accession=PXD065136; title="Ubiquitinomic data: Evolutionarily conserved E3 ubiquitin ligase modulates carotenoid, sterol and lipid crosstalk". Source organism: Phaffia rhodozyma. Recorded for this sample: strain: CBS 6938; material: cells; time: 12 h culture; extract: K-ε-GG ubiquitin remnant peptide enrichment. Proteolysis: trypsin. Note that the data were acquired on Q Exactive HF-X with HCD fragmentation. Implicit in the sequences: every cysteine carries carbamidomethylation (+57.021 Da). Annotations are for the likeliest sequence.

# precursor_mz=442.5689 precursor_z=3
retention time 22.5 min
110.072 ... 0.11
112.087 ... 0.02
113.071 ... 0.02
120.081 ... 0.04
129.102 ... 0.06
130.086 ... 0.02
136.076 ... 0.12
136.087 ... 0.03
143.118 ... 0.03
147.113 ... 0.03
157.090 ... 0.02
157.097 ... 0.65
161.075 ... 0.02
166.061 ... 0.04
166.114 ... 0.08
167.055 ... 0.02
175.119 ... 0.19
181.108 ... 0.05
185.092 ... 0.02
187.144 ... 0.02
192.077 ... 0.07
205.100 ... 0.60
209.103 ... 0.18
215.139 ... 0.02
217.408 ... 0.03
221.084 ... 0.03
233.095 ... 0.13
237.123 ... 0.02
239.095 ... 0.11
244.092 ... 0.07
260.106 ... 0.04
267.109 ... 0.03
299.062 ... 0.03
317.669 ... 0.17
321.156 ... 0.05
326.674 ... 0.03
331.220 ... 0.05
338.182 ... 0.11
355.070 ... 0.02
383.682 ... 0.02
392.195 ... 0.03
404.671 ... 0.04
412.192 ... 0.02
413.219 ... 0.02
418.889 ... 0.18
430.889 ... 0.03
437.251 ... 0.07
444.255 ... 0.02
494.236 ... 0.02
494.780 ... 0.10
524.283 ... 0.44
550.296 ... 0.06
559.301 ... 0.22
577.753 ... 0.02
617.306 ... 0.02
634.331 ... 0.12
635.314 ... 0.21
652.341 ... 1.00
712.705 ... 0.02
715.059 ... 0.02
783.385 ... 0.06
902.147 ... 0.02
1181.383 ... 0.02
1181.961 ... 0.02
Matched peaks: y1 = 175.12, y2 = 331.22, y2++ = 166.11, y7++ = 444.26, y8++ = 494.78, y9++ = 559.30, y10+++ = 418.89, b2 = 209.10, y9-H2O++ = 550.30, b6-H2O = 635.31, a2 = 181.11, imm. H = 110.07, imm. R-NH3 = 112.09
Possible peptides:
1. AHETLTNLDRR (99%)
Mods: none; Precursor error: +0.1 ppm; Cleavages seen: 6 of 10; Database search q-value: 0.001; Organism: Phaffia rhodozyma; Precursor neutral mass: 1324.685 Da; Stretches of unproven order: L5-D9
Likely interfering peptide: TMQSVYR, 2+, precursor 442.72. Ions: b2 = 233.10, y2 = 338.18, y3 = 437.25, y4 = 524.28, y5 = 652.34, y6 = 783.39